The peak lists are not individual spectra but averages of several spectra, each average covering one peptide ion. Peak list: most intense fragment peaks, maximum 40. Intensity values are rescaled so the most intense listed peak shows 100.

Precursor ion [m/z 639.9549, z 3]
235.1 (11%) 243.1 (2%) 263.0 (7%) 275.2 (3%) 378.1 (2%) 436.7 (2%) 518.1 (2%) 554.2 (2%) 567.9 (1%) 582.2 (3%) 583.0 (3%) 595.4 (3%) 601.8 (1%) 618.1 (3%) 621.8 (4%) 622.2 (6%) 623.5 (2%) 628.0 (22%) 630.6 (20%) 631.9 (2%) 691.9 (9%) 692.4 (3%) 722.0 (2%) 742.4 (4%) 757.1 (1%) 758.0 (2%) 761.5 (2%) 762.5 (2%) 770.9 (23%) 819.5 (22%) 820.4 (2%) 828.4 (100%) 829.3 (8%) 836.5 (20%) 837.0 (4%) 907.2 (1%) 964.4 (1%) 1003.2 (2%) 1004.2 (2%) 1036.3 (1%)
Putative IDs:
* DFDGTFTFDEKNPAADK, very high, 99%
PTMs: none
Chemical formula: C85H120N20O31
Calculated mass: 1916.8428 Da
Matched intensity: 58%
Cleavages seen: 5 of 16
From protein: Protein YceI (yceI, P0A8X2)
Location: 54-70
Residues the ladder does not order: D1-F2, T7-K17
What each peak is:
- y11++, 618.1
- y12++, 691.9
- y13++, 742.4
- y14++, 770.9
- y15++, 828.4
- b2+, 263.0
- b3+, 378.1
- y15-H2O++, 819.5
- a2+, 235.1

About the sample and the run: The sample was obtained from Escherichia coli. Method used for fragmentation: CID. Fragments were measured at unit resolution, so match them within 0.5 m/z.